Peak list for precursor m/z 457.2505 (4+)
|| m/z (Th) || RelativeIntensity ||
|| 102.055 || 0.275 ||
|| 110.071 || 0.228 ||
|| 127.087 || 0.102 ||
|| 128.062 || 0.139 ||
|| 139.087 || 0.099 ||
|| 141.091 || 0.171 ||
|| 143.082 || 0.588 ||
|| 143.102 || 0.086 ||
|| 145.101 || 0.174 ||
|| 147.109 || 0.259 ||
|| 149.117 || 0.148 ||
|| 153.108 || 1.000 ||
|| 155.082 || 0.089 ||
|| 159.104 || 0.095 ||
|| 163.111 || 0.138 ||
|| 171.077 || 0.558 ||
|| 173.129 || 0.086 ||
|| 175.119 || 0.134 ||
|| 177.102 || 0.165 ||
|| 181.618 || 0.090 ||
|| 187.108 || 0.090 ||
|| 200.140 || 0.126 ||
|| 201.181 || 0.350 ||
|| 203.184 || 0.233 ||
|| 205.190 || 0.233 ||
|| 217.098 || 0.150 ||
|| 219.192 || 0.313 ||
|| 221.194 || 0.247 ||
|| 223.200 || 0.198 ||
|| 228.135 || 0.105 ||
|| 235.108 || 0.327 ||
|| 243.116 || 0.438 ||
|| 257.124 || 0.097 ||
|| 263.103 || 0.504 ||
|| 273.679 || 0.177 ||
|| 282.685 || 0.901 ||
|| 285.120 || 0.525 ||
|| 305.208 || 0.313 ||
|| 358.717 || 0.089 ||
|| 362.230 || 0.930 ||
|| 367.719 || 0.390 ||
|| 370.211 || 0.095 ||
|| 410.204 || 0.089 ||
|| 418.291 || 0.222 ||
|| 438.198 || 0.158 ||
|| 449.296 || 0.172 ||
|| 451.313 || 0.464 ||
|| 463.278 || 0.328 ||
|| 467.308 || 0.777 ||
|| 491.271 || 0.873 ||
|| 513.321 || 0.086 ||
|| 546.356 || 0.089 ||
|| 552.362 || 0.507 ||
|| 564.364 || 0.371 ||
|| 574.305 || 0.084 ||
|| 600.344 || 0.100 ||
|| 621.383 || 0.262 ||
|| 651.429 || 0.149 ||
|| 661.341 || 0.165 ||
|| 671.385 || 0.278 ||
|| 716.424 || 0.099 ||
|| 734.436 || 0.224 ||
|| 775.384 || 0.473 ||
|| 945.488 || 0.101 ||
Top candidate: (itraq8)-GEP(ox)GNIGFP(ox)GP(ox)K(itraq8)
Match confidence: 75%
Fragment matches:
362.230: b(1)
282.685: y(2)^2
491.271: b(2)
285.120: int(P(ox)GN)
775.384: b(5)
451.313: y(1)
367.719: y(4)^2
564.364: y(2)
463.278: a(2)
305.208: tag ion
102.055: Imm-E
621.383: y(3)
734.436: y(4)
661.341: b(4)
945.488: b(7)
716.424: y(4)-H2O

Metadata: Species sampled: Capra hircus. Sample details: strain: Anhui white goat; material: ovary; itraq mix: prepubertal and pubertal ovaries. Protein cleavage by trypsin. The spectra were recorded on Q Exactive HF.